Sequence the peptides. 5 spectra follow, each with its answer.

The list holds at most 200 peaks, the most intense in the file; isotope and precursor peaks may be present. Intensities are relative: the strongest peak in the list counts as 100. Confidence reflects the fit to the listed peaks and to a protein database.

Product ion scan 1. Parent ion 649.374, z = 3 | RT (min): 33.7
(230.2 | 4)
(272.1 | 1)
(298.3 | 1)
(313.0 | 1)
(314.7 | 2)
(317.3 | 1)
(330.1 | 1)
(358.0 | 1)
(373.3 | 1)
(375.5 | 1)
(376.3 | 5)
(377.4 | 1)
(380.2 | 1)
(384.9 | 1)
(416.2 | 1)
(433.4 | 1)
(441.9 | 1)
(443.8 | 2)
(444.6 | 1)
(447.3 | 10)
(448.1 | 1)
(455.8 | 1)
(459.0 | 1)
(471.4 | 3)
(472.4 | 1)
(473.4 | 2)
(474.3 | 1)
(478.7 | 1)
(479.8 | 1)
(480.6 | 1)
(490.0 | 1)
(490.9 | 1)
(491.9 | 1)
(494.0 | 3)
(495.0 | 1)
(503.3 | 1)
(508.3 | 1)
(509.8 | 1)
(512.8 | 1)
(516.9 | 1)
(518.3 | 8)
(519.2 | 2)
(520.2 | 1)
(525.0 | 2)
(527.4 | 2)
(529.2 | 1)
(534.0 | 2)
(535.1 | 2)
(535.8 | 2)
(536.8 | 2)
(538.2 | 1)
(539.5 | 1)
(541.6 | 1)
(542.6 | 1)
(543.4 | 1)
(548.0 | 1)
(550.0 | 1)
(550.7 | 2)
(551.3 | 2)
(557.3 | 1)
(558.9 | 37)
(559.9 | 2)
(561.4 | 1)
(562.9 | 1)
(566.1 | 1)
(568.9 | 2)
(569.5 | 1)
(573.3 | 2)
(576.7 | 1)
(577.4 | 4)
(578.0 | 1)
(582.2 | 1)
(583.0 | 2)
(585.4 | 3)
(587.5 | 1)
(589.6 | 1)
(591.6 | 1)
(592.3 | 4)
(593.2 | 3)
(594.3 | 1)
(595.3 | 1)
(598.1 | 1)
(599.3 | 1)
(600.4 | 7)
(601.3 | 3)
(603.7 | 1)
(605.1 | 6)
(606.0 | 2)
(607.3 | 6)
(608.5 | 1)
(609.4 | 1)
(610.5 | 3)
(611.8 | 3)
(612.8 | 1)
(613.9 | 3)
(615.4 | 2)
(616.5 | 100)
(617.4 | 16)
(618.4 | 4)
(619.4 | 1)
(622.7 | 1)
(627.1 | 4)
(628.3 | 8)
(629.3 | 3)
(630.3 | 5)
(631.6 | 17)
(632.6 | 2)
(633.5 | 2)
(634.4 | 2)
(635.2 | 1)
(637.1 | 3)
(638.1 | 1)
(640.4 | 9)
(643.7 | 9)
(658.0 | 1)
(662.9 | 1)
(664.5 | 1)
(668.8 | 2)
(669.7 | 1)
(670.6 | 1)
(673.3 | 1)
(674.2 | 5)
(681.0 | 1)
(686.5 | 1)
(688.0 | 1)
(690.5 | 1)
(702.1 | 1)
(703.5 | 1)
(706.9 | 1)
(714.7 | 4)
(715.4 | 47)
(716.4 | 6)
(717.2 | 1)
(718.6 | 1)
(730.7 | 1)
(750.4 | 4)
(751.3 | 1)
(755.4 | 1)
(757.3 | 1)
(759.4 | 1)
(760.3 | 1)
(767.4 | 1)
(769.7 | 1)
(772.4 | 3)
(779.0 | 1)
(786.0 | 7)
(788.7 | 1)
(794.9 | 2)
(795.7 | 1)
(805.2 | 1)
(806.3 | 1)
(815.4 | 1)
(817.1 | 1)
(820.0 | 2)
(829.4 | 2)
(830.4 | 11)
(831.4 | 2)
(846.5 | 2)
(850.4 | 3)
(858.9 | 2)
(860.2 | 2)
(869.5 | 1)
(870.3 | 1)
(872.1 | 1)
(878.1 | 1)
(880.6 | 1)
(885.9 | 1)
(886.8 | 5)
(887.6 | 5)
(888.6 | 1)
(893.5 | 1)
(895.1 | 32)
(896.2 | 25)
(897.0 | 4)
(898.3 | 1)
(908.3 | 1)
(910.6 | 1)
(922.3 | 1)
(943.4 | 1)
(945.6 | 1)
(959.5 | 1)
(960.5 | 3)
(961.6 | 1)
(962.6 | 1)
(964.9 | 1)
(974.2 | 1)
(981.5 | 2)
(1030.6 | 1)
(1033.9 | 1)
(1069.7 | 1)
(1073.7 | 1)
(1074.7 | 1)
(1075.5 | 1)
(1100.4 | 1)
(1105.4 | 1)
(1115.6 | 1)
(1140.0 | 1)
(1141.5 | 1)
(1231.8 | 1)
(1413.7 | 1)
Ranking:
#1 K[+229.1629]LEDDRNSLQAAK[+229.1629] (0.85)
#2 [+229.1629]-KLEDDRNSLQAAK[+229.1629] (0.10)
The peaks do not settle the modification site.
PTMs: a TMT 6/10/11-plex tag on K1 and a TMT 6/10/11-plex tag on K13; Chemical formula: C77[13C]8H146N22[15N]2O27; Protein match: Transport and Golgi organization protein 1 homolog (MIA3, Q5JRA6)
Assigned peaks, taking the likeliest candidate:
| m/z | ion |
|---|---|
| 376.3 | y1 |
| 377.4 | y1 13C |
| 447.3 | y2 |
| 448.1 | y2 13C |
| 471.4 | b2 |
| 472.4 | b2 13C |
| 494.0 | b6++ |
| 518.3 | y3 |
| 519.2 | y3 13C |
| 558.9 | y8++ |
| 585.4 | b8-H2O++ |
| 600.4 | b3 |
| 601.3 | b3 13C |
| 616.5 | y9++ |
| 628.3 | y4-H2O |
| 643.7 | parent-H2O+++ |
| 715.4 | b4 |
| 716.4 | b4 13C |
| 750.4 | b11++ |
| 794.9 | y12++ |
| 830.4 | b5 |
| 831.4 | b5 13C |
| 960.5 | y7 |
| 961.6 | y7 13C |

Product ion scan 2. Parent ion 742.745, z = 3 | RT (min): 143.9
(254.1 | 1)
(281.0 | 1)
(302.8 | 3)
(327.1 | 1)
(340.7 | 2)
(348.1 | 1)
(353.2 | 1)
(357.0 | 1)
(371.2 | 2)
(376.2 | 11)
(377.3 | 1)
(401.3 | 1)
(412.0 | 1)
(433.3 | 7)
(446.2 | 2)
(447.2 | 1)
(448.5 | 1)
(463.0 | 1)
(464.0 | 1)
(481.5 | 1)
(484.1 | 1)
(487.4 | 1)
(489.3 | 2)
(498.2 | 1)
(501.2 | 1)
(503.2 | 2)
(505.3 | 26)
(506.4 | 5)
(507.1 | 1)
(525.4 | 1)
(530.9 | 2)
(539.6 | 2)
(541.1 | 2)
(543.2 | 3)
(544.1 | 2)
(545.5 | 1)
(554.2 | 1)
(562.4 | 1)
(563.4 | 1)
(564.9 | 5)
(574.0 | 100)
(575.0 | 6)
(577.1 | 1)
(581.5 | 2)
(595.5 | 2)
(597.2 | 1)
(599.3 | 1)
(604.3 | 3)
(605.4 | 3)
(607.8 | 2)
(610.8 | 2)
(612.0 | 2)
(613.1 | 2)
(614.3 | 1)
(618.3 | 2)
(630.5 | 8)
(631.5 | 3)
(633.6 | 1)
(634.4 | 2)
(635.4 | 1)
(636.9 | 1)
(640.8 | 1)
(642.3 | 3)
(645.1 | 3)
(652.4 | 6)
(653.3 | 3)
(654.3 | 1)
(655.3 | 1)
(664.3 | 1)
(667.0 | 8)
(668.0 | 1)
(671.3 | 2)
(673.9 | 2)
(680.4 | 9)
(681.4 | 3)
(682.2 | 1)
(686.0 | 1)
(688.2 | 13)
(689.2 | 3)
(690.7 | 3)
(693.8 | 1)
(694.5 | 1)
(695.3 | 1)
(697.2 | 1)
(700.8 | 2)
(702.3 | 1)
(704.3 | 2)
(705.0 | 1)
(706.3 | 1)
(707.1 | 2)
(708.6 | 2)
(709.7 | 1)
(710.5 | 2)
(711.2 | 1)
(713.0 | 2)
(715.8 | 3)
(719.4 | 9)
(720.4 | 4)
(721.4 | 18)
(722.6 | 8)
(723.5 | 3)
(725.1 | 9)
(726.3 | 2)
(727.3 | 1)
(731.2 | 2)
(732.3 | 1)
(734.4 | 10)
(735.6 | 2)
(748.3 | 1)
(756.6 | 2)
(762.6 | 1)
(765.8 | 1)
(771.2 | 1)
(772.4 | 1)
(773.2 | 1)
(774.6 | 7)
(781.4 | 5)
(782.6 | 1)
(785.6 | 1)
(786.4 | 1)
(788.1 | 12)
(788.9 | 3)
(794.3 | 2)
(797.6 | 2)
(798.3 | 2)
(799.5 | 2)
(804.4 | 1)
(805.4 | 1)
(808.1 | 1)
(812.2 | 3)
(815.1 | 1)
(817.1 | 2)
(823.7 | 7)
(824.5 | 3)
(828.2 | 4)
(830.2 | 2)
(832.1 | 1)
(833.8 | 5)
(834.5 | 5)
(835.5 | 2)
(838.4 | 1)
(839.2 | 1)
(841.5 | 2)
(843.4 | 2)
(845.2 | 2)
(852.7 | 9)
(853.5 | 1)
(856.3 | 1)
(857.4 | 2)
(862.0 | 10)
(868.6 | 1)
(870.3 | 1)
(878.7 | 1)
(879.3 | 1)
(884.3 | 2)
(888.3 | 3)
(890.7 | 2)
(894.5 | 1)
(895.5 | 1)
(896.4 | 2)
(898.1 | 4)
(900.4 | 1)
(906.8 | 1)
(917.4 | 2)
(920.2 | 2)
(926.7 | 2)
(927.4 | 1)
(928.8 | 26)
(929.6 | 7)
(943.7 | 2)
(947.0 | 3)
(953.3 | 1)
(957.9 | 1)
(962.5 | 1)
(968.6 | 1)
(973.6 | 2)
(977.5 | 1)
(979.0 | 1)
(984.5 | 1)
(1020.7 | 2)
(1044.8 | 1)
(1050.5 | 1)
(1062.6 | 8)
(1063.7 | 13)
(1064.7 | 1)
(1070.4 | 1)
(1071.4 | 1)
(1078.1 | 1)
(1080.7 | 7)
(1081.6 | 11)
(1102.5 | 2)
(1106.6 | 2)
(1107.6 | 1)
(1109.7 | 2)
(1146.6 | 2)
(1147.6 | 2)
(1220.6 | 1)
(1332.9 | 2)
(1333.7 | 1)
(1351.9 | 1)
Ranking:
#1 GLTVPIASIDIPSGWDVEK[+229.1629] (0.99)
PTMs: a TMT 6/10/11-plex tag on K19; Chemical formula: C99[13C]4H165N22[15N]O31; Protein match: NAD(P)H-hydrate epimerase (NAXE, Q8NCW5)
Assigned peaks:
| m/z | ion |
|---|---|
| 371.2 | b4 |
| 376.2 | y1 |
| 377.3 | y1 13C |
| 505.3 | y2 |
| 506.4 | y2 13C |
| 574.0 | y8++ |
| 604.3 | y3 |
| 630.5 | y9++ |
| 652.4 | b7 |
| 653.3 | b7 13C |
| 688.2 | y10++ |
| 719.4 | y4 |
| 720.4 | y4 13C |
| 721.4 | b8-H2O |
| 722.6 | b8-H2O 13C |
| 788.1 | y12++ |
| 834.5 | b9-H2O |
| 835.5 | b9-H2O 13C |
| 852.7 | b17-H2O++ or b9 |
| 928.8 | y15++ |
| 1062.6 | b11-H2O |
| 1080.7 | b11 |

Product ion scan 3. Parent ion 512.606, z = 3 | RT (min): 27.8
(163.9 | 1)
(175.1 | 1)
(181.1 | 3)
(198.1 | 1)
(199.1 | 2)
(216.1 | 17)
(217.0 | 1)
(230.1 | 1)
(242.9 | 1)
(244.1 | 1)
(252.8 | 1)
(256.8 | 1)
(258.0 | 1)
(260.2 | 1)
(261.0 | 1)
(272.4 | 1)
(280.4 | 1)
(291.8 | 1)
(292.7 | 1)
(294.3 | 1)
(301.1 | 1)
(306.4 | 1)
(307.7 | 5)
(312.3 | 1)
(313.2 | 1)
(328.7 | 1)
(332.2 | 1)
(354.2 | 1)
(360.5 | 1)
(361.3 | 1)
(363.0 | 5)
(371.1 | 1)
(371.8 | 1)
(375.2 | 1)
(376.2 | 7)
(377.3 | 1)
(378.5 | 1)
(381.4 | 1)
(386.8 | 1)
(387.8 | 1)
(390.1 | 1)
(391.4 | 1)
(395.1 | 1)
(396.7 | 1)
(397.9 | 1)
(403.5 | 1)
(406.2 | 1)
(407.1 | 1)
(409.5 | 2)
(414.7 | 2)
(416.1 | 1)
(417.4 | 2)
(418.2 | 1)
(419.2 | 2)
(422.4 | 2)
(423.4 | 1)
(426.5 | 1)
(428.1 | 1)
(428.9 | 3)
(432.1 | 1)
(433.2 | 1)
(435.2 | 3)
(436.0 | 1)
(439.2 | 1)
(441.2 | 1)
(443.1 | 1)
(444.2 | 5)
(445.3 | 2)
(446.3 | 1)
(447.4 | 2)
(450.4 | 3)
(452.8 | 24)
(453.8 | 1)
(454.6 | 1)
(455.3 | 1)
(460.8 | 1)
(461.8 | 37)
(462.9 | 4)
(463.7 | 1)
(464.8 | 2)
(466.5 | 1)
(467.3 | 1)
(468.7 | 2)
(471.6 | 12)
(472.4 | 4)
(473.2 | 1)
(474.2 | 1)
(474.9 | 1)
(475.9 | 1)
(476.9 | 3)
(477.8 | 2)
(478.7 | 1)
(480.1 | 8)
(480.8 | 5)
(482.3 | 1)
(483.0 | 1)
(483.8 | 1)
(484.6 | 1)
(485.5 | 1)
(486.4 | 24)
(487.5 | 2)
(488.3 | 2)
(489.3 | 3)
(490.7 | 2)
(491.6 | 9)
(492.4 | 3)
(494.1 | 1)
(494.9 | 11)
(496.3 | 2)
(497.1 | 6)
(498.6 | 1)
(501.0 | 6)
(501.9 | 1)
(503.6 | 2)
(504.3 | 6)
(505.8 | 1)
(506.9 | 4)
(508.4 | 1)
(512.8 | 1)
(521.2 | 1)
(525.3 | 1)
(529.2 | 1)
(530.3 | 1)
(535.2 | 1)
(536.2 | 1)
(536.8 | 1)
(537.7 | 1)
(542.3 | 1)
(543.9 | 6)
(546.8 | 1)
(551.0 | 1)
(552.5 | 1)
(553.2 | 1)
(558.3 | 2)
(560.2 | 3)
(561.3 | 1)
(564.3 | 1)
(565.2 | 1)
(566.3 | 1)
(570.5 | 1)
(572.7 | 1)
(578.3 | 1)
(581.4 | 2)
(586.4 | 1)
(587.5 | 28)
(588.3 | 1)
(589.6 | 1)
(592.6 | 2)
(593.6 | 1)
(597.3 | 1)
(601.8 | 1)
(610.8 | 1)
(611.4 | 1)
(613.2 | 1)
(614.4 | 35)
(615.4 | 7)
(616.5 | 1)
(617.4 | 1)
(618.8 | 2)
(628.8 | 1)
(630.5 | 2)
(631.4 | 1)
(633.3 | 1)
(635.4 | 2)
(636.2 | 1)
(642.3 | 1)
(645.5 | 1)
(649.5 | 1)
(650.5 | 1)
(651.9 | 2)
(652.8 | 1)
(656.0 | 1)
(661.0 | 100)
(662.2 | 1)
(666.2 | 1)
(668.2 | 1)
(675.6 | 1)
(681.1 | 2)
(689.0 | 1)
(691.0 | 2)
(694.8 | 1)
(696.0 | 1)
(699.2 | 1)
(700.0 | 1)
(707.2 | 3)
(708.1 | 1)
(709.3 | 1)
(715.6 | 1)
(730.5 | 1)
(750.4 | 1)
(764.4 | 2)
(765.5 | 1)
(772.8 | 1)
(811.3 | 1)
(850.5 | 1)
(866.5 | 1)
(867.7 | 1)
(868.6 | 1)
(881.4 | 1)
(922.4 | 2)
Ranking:
#1 SQFSDK[+229.1629]PVQDR (0.99)
PTMs: a TMT 6/10/11-plex tag on K6; Chemical formula: C63[13C]4H107N18[15N]O22; Protein match: Chitinase domain-containing protein 1 (CHID1, Q9BWS9)
Assigned peaks:
| m/z | ion |
|---|---|
| 216.1 | b2 |
| 307.7 | y5++ |
| 450.4 | b4 |
| 452.8 | b6-H2O++ |
| 461.8 | b6++ |
| 486.4 | y6++ |
| 543.9 | y7++ |
| 587.5 | y8++ |
| 614.4 | y5 |
| 615.4 | y5 13C |
| 661.0 | y9++ |
| 922.4 | b6 |

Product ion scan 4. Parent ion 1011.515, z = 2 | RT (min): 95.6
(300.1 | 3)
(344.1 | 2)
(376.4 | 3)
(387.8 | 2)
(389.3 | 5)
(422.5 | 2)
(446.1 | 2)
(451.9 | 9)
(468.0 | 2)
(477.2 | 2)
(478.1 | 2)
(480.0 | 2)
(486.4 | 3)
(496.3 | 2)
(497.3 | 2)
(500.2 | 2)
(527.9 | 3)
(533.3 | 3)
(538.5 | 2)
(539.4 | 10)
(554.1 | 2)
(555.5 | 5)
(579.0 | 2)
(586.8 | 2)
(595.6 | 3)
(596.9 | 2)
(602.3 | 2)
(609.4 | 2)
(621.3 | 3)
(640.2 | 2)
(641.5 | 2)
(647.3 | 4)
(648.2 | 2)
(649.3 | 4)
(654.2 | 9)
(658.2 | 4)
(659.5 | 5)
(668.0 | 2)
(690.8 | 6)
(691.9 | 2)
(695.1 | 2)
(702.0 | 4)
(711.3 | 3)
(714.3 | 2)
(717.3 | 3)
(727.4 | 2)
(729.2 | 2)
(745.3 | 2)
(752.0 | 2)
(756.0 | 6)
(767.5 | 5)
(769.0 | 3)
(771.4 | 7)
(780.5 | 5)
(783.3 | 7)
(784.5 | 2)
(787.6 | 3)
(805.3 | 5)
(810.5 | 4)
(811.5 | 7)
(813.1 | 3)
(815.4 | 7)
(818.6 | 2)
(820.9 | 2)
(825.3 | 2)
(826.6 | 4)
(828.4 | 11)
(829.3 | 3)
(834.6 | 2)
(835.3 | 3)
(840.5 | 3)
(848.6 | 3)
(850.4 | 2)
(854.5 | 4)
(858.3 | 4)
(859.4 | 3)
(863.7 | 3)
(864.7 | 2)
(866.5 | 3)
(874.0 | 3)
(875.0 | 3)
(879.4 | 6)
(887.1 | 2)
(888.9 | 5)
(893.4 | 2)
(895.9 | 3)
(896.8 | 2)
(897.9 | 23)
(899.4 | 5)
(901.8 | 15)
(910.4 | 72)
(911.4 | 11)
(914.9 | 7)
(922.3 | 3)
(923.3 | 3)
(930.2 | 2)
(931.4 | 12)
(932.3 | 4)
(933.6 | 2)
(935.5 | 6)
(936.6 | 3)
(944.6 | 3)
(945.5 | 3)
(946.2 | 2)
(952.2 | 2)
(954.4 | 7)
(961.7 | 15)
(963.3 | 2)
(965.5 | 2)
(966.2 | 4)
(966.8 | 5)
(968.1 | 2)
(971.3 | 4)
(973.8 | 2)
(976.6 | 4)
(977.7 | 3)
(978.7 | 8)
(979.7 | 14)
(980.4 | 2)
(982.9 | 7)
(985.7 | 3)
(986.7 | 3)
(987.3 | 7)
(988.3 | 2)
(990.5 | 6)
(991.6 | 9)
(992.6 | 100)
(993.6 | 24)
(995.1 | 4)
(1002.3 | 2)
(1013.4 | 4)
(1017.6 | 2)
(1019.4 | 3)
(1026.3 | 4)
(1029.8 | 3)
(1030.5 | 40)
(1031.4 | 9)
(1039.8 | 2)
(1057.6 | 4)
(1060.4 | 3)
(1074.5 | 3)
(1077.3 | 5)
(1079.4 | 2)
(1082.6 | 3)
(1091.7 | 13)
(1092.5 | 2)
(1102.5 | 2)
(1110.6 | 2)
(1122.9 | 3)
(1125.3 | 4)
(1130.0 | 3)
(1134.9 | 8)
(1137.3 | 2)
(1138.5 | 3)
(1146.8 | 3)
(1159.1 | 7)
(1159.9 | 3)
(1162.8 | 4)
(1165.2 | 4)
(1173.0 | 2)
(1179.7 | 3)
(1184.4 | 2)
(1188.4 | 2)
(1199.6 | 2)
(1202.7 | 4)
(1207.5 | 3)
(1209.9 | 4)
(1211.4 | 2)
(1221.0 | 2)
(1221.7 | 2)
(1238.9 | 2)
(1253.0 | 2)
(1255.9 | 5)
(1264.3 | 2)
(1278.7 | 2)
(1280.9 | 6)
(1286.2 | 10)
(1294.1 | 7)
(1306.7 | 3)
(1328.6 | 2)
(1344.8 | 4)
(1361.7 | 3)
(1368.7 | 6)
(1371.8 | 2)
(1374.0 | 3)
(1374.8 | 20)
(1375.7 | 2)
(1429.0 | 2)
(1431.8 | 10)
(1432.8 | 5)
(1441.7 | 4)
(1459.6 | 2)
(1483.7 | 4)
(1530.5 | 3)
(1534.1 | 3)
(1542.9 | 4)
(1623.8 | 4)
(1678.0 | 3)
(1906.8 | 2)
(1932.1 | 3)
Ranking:
#1 MAPYQGPDAVPGALDYK[+229.1629] (0.99)
PTMs: a TMT 6/10/11-plex tag on K17; Chemical formula: C89[13C]4H141N20[15N]O27S; Protein match: Alpha-actinin-4 (ACTN4, O43707)
Assigned peaks:
| m/z | ion |
|---|---|
| 300.1 | b3 |
| 376.4 | y1 |
| 539.4 | y2 |
| 767.5 | y4 |
| 910.4 | y15++ |
| 931.4 | b9 |
| 932.3 | b9 13C |
| 992.6 | y7 |
| 993.6 | y7 13C |
| 1030.5 | b10 |
| 1031.4 | b10 13C |
| 1091.7 | y8 |
| 1092.5 | y8 13C |
| 1162.8 | y9 |
| 1368.7 | b14 |
| 1374.8 | y11 |
| 1375.7 | y11 13C |
| 1431.8 | y12 |
| 1432.8 | y12 13C |
| 1483.7 | b15 |
| 1542.9 | y13-NH3 |

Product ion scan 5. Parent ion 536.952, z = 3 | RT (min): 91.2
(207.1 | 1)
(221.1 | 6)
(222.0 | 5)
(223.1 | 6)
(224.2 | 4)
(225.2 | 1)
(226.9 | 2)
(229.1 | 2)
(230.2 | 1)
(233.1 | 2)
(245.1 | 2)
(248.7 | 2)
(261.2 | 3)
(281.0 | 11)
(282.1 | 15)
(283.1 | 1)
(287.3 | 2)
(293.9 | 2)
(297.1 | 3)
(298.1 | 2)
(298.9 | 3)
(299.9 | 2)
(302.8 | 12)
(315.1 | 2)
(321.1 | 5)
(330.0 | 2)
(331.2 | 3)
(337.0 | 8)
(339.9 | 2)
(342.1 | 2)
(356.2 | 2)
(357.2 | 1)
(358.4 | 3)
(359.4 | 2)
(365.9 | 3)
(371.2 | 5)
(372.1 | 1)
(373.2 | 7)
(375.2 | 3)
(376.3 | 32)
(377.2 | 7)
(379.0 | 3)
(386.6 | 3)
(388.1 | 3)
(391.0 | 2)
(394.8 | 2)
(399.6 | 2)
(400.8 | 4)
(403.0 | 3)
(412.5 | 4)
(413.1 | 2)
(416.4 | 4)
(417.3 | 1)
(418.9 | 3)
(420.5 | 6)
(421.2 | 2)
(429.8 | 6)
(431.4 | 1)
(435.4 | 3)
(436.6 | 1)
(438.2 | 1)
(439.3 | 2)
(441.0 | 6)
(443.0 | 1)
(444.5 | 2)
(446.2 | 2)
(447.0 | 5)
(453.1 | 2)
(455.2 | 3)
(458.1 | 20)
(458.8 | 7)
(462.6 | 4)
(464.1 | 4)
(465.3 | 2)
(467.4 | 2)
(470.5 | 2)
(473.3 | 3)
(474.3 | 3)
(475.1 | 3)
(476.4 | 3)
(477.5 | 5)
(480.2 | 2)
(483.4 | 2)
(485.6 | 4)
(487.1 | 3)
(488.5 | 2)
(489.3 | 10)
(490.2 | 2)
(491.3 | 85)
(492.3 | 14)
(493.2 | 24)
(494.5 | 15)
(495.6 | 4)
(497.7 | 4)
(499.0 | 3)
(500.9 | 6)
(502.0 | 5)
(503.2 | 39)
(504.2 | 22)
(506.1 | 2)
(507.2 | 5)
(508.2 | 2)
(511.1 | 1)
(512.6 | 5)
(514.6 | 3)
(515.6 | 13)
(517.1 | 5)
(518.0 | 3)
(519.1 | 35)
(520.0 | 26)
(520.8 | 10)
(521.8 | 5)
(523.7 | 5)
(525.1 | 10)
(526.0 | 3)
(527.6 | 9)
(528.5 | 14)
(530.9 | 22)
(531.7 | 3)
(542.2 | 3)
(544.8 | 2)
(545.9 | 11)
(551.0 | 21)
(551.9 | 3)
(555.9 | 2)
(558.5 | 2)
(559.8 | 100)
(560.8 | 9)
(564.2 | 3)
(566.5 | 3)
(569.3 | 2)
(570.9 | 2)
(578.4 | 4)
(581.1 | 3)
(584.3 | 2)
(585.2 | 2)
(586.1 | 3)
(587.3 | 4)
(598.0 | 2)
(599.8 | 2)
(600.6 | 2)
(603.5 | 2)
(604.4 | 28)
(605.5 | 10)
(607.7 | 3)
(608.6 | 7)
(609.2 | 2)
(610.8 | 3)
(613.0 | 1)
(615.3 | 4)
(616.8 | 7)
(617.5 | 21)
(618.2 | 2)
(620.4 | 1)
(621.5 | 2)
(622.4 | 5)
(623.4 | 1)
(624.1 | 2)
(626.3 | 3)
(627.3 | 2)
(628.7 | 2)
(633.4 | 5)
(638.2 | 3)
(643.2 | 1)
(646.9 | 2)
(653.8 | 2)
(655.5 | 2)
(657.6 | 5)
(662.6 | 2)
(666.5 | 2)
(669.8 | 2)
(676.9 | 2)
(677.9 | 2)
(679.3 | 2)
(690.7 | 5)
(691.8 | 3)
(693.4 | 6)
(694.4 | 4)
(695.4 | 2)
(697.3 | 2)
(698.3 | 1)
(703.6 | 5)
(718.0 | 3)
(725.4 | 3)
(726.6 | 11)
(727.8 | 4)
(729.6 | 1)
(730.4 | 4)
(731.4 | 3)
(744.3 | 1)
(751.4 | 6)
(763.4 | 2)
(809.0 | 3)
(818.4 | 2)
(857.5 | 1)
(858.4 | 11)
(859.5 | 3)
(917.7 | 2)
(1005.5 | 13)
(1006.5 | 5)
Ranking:
#1 TRDELDQFLDK[+229.1629] (0.99)
PTMs: a TMT 6/10/11-plex tag on K11; Chemical formula: C67[13C]4H114N17[15N]O24; Protein match: Ribosome biogenesis protein BOP1 (BOP1, Q14137)
Assigned peaks:
| m/z | ion |
|---|---|
| 302.8 | y3++ |
| 373.2 | b3 |
| 376.3 | y1 |
| 377.2 | y1 13C |
| 491.3 | y2 |
| 492.3 | y2 13C |
| 503.2 | b8++ |
| 551.0 | b9-H2O++ |
| 559.8 | b9++ |
| 604.4 | y3 |
| 605.5 | y3 13C |
| 615.3 | b5 |
| 617.5 | b10++ |
| 730.4 | b6 |
| 858.4 | b7 |
| 859.5 | b7 13C |
| 1005.5 | b8 |
| 1006.5 | b8 13C |

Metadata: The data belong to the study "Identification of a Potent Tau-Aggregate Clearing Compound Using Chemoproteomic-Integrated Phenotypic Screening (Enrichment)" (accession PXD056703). Sample organism: Homo sapiens. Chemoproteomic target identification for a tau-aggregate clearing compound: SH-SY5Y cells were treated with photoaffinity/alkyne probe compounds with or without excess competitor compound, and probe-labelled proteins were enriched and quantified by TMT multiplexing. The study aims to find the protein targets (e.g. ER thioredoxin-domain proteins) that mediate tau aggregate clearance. Sample details: strain: SH-SY5Y; material: cell lysate; extract: streptavidin enrichment of probe-labelled proteins. Peptides were produced with trypsin as the protease. How were the spectra acquired? On Orbitrap Fusion Lumos, using CID. Fragment tolerance: 0.5 m/z.